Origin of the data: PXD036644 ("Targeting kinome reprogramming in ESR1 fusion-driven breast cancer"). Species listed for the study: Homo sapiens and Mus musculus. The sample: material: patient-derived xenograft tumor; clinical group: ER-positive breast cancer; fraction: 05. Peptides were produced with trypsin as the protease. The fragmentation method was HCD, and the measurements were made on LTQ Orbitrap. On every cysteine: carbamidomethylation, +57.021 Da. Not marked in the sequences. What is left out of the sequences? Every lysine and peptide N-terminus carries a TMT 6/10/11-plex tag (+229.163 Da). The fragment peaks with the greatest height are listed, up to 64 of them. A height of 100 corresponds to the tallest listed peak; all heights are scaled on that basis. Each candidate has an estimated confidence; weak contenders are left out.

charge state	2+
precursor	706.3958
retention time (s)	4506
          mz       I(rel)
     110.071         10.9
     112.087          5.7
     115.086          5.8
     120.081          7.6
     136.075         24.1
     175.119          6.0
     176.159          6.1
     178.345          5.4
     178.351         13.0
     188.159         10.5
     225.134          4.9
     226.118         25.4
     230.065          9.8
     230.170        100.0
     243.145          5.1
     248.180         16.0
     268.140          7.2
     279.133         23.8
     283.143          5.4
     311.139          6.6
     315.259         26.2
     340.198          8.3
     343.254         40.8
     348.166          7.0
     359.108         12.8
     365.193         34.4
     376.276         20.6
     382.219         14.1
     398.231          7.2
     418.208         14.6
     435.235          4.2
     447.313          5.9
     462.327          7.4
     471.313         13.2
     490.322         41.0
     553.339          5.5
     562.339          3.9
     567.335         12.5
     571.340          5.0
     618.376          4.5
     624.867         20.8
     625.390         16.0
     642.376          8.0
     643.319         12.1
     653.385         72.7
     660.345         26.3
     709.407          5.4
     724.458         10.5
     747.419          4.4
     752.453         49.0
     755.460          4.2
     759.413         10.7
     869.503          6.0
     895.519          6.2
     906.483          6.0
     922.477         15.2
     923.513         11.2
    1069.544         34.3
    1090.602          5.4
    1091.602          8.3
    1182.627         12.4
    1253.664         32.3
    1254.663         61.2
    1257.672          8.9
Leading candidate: LFYVPQRPY
Confidence in the match: 0.99
Modifications: only the fixed ones
Calculated monoisotopic mass: 1410.7863 Da
Precursor error: -6.5 ppm
Cleavages seen: 6 of 8
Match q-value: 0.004
Neutral mass: 1410.777 Da
Peptide ends: one end was not made by the enzyme
Interpreted peaks:
230.170 cleaved tag
653.385 b3
752.453 b4
490.322 b2
343.254 b1
1069.544 y8
660.345 y5
315.259 a1
226.118 internal-PQ
136.075 Imm-Y
279.133 y2
625.390 a3
922.477 y7
418.208 y3-NH3
382.219 internal-PQR
567.335 b7 2+
643.319 y5-NH3
759.413 y6
724.458 a4
120.081 Imm-F
462.327 a2
311.139 internal-FY
112.087 Imm-R-NH3
283.143 internal-FY-CO
435.235 y3